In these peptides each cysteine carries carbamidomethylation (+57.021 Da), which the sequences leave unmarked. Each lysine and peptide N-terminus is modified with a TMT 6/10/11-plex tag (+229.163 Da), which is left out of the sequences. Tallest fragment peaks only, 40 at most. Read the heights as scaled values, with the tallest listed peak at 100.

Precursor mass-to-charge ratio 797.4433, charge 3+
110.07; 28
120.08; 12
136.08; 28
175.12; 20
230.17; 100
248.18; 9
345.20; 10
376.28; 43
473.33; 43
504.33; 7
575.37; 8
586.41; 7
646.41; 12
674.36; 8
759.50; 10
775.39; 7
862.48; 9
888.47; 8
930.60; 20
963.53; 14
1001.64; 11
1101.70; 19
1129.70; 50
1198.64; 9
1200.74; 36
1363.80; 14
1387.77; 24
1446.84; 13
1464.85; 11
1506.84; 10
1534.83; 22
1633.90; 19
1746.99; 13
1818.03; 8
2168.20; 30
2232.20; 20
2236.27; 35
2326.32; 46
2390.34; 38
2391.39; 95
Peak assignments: 175.12 (y1); 930.60 (b4); 1001.64 (b5); 1129.70 (b6); 1200.74 (b7); 1363.80 (b8); 1464.85 (b9); 862.48 (y8-CH4SO); 963.53 (y9-CH4SO); 1446.84 (b9-H2O); 1101.70 (a6); 136.08 (imm Y); 230.17 (cleaved tag)
Call: TKLEAQAYTAYLSGM[+15.9949]LR
P(correct): 0.90
Formula: C101[13C]8H178N24[15N]2O31S
Monoisotopic mass: 2389.3081 Da
Intensity explained: 37%
Cleavages seen: 7 of 16
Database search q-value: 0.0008
Source protein: Signal recognition particle subunit SRP68 (SRP68, Q9UHB9)
Residues: 182-198
Taxon: Homo sapiens

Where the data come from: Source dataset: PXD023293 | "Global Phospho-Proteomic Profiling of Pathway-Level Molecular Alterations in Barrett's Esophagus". Sample species: Homo sapiens. Sample details: material: esophageal biopsy; multiplexed: Barrett's esophagus, paired adjacent normal and non-Barrett's control biopsies. Enzyme used for proteolysis: trypsin. Mass spectrometer used: Q Exactive HF-X. Fragment peaks have been charge-reduced to 1+ wherever their charge could be determined.